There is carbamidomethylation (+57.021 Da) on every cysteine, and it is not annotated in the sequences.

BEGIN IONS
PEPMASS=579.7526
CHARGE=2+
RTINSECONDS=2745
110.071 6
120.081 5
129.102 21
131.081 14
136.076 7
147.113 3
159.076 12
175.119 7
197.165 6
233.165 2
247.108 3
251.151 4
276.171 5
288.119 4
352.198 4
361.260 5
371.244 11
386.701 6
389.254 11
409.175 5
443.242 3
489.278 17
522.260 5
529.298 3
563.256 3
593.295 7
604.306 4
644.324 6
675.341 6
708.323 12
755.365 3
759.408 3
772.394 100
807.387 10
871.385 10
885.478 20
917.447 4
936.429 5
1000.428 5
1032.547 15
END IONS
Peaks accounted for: y1 147.113, y3 409.175, y4 522.260, y5 593.295, y6 708.323, y7 871.385, y8 1000.428, b2 159.076, b3 288.119, y1-H2O 129.102, y5-CH4SO 529.298, y6-CH4SO 644.324, y7-CH4SO 807.387, y8-CH4SO 936.429, a2 131.081, Y immonium 136.076
Ranked matches:
  SAEYDALM[Oxidation]DK (0.99)
Modified residues: oxidation on M8 | Molecular formula: C48H75N11O20S | Calculated mass: 1157.4911 Da | Explained intensity: 34% | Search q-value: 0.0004 | Precursor neutral mass: 1157.491 Da

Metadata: Protease: trypsin. Measured on Orbitrap Exploris 480.